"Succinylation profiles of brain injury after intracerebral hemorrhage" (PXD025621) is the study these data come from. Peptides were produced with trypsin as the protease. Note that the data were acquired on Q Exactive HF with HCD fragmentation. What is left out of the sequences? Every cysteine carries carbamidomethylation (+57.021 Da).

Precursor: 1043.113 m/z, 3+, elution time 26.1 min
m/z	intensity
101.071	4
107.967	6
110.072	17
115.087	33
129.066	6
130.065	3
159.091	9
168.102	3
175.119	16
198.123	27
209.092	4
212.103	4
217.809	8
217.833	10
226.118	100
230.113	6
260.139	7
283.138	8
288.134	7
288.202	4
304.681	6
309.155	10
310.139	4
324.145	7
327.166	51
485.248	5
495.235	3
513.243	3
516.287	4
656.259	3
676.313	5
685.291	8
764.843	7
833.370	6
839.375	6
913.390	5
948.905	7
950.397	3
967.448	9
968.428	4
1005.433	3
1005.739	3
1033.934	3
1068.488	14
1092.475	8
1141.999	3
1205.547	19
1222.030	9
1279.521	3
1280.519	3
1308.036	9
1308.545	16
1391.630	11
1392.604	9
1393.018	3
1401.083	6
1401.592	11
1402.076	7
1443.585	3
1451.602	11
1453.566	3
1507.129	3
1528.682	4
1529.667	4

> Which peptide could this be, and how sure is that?
PQTWGDCVTWACHHWHTQYCNNIR
Match confidence: 99%

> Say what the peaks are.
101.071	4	immonium Q
107.967	6	none
110.072	17	immonium H
115.087	33	none
129.066	6	none
130.065	3	none
159.091	9	immonium W
168.102	3	none
175.119	16	y1
198.123	27	a2
209.092	4	b2-NH3
212.103	4	int. QT-H2O
217.809	8	none
217.833	10	none
226.118	100	b2
230.113	6	int. QT
260.139	7	int. TW-CO
283.138	8	none
288.134	7	int. TW
288.202	4	y2
304.681	6	none
309.155	10	b3-H2O
310.139	4	b3-NH3
324.145	7	int. HW
327.166	51	b3
485.248	5	a4
495.235	3	b4-H2O
513.243	3	b4
516.287	4	y4
656.259	3	none
676.313	5	y5
685.291	8	b6
764.843	7	y11^2
833.370	6	y12^2
839.375	6	y6
913.390	5	y13^2
948.905	7	y14^2
950.397	3	none
967.448	9	y7
968.428	4	none
1005.433	3	none
1005.739	3	none
1033.934	3	none
1068.488	14	y8
1092.475	8	y16^2
1141.999	3	y17^2
1205.547	19	y9
1222.030	9	y18^2
1279.521	3	y19^2
1280.519	3	none
1308.036	9	y20^2
1308.545	16	y20^2 M+1
1391.630	11	y10
1392.604	9	none
1393.018	3	none
1401.083	6	y21^2
1401.592	11	y21^2 M+1
1402.076	7	none
1443.585	3	none
1451.602	11	y22^2
1453.566	3	none
1507.129	3	y23-NH3^2
1528.682	4	y11
1529.667	4	none

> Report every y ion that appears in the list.
y1, y2, y4, y5, y6, y7, y8, y9, y10, y11, y12, y13, y14, y16, y17, y18, y19, y20, y21 and y22.